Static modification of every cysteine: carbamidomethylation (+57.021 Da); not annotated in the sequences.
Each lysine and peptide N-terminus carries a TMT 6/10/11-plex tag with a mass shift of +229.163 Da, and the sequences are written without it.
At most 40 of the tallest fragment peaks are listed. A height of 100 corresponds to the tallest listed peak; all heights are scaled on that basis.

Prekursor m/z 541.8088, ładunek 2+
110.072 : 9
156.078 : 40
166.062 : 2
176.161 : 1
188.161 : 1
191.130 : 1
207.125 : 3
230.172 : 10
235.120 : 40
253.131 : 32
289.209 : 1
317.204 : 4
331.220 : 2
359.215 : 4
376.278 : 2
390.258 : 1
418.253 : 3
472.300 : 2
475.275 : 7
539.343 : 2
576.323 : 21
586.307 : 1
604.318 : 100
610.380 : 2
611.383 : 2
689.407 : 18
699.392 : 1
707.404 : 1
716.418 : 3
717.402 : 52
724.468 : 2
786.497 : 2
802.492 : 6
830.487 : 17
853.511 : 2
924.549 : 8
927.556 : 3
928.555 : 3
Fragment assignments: 110.072 [imm. H] | 156.078 [y1] | 230.172 [tag ion] | 235.120 [y2-H2O] | 253.131 [y2] | 289.209 [a1] | 317.204 [b1] | 390.258 [a2] | 418.253 [b2] | 475.275 [b3] | 576.323 [a4] | 586.307 [b4-H2O] | 604.318 [b4] | 689.407 [a5] | 699.392 [b5-H2O] | 717.402 [b5] | 802.492 [a6] | 830.487 [b6]
Likeliest peptide: STGEILPH [secure, 99%]
Elemental formula: C45[13C]4H80N11[15N]O15
Calculated monoisotopic mass: 1081.5971 Da
Mass error: +5.5 ppm
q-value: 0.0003
Species: Desulfitobacterium hafniense
Order not fixed by the main ion series: none

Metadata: The sample was obtained from Desulfitobacterium hafniense DCB-2. Experimental condition: strain: DCB-2; material: cells; extract: OFF-Gel peptide fraction; fraction: 05. The proteins were cleaved with trypsin. Fragment spectra were generated by HCD and measured on Orbitrap Fusion Lumos.